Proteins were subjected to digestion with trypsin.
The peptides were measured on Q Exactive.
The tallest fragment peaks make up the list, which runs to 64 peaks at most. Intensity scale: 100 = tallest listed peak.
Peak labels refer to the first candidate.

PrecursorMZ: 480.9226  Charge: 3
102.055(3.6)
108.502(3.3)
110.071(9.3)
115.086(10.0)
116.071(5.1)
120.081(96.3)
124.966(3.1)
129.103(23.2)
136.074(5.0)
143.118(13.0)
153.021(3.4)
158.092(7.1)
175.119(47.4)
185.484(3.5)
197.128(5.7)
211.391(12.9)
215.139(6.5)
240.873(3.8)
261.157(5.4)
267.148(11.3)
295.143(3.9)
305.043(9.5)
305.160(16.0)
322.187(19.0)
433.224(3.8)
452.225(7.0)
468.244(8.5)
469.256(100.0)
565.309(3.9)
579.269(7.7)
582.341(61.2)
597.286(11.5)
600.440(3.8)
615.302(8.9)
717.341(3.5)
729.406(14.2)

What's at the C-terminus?
R, that is, arginine.

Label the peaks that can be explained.
175.119 y1 +R; 322.187 y2 +F; 469.256 y3 +F; 582.341 y4 +I; 729.406 y5 +F; 615.302 b5; 158.092 y1-NH3; 305.160 y2-NH3; 452.225 y3-NH3; 565.309 y4-NH3; 468.244 b4-H2O; 597.286 b5-H2O; 102.055 a1; 215.139 a2; 267.148 internal FF-CO; 295.143 internal FF; 120.081 imm. F

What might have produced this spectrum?
ELKDEPFIFFR
Confidence: 0.99